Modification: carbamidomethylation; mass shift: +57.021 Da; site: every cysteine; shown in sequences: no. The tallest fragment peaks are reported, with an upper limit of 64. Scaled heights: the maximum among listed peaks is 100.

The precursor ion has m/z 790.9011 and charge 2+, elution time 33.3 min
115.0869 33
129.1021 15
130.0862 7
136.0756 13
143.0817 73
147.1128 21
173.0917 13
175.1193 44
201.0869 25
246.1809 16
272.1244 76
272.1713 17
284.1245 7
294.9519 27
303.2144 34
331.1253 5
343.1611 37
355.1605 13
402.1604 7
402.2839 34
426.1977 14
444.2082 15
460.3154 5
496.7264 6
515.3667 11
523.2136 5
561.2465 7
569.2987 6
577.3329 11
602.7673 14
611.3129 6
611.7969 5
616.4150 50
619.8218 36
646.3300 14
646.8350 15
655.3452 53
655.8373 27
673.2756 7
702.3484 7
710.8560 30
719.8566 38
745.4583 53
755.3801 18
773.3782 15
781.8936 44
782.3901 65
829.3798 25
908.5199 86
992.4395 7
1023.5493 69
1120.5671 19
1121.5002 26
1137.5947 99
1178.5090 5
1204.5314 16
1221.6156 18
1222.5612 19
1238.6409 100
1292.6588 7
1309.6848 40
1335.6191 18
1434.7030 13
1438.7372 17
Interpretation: AAEATNDYETLVKR
Estimated confidence: firm, 99%
PTMs: none
Theoretical neutral mass: 1579.7842 Da
Mass error: +2.2 ppm
Share of listed intensity explained: 78%
Source protein: DNA excision repair protein ERCC-6-like (ERCC6L, Q2NKX8)
Location: 1193-1206
Taxon: Homo sapiens
Measured neutral mass: 1579.788 Da
Residues whose order the peaks leave open: none
Peak annotations:
mz,ion
115.0869,a2
136.0756,Imm-Y
143.0817,b2
173.0917,int AT
175.1193,y1
201.0869,int AE
272.1244,b3
303.2144,y2
331.1253,int TND
343.1611,b4
402.1604,int ATND
402.2839,y3
426.1977,b5-H2O
444.2082,b5
515.3667,y4
569.2987,y9++
611.3129,y10-NH3++
616.4150,y5
619.8218,y10++
646.3300,y11-H2O++
646.8350,y11-NH3++
655.3452,y11++
673.2756,b7
710.8560,y12-H2O++
719.8566,y12++
745.4583,y6
755.3801,y13++
781.8936,parent-H2O++
782.3901,parent-NH3++
908.5199,y7
1023.5493,y8
1120.5671,y9-NH3
1137.5947,y9
1221.6156,y10-NH3
1238.6409,y10
1292.6588,y11-NH3
1309.6848,y11

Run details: Sample organism: Homo sapiens. Digestion enzyme: trypsin. The fragmentation method was HCD.